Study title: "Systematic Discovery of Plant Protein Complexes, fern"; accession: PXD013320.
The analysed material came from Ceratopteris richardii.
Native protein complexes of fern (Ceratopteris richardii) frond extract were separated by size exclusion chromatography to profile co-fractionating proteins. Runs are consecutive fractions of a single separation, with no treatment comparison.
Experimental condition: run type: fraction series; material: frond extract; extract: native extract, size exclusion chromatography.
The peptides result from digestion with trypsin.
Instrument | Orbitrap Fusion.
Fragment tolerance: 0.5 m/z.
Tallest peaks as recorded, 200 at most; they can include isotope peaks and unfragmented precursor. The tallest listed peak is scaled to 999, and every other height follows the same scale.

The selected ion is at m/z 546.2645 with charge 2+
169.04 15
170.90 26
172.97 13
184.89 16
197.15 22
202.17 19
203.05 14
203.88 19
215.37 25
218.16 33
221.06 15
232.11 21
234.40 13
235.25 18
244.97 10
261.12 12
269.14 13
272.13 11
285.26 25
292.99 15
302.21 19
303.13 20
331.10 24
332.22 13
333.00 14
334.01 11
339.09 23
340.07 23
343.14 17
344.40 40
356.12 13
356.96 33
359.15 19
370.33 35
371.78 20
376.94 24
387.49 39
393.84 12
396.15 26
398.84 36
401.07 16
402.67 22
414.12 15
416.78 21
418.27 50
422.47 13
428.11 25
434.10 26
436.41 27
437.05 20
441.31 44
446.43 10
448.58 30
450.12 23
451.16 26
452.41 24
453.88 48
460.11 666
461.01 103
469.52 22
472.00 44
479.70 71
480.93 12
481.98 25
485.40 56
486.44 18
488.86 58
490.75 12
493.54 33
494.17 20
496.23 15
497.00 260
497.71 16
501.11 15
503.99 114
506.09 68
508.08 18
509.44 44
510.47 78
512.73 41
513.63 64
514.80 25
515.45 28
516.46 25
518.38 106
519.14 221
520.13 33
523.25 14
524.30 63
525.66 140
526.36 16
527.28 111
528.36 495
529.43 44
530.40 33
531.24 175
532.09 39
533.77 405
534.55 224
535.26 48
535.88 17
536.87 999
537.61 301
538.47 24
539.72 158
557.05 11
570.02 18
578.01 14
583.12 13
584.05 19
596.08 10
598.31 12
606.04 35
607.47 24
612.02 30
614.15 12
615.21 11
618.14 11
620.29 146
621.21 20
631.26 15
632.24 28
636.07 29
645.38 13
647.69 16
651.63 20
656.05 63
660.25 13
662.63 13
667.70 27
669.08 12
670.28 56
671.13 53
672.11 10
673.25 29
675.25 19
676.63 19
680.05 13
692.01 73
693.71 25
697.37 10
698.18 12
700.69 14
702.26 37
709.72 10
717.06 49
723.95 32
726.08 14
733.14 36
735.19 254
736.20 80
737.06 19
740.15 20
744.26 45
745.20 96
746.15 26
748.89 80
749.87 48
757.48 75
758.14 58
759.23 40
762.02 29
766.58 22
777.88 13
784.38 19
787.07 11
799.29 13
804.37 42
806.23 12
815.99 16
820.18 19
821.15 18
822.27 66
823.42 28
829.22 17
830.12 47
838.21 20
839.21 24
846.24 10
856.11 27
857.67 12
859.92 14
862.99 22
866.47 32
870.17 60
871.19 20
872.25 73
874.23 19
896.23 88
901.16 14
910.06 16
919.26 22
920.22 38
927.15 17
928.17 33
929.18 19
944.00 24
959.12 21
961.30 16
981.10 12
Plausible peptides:
#1 DGPSDTTSLAK (prob. 0.99)
Monoisotopic mass: 1090.5142 Da | Precursor mass error: +0.2 ppm | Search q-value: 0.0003
Explained peaks:
218.16,y2
331.10,y3
339.09,b4-H2O
356.96,b4
418.27,y4
460.11,y9 2+
472.00,b5
519.14,y5
520.13,y5 M+1
536.87,prec-H2O 2+
620.29,y6
621.21,y6 M+1
735.19,y7
736.20,y7 M+1
822.27,y8
823.42,y8 M+1
919.26,y9